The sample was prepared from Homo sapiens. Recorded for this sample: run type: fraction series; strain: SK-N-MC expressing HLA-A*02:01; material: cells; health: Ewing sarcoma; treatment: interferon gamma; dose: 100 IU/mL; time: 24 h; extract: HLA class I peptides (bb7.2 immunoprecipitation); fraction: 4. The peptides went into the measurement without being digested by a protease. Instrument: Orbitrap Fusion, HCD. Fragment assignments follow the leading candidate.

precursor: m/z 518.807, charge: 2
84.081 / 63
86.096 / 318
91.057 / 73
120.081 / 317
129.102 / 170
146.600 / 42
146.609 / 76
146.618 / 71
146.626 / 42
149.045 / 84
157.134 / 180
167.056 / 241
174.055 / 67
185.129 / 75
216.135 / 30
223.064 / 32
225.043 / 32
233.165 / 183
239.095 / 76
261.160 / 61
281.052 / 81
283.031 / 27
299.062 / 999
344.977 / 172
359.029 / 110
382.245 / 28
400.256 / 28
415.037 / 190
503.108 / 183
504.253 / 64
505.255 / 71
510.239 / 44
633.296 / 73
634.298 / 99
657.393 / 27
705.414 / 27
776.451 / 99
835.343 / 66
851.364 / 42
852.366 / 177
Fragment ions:
m/z 86.096: immonium L/I
m/z 120.081: immonium F
m/z 233.165: a2+
m/z 776.451: y7+
m/z 84.081: immonium K-NH3
m/z 261.160: b2+
m/z 400.256: internal LASK
m/z 705.414: y6+
Top candidate: FLASKLKET (prob. 0.90)
Modified residues: none
Elemental formula: C48H81N11O14
Calculated monoisotopic mass: 1035.5964 Da
Bonds covered: 2 of 8
Protein's organism: Homo sapiens
Stretches of unproven order: F1-L2, S4-T9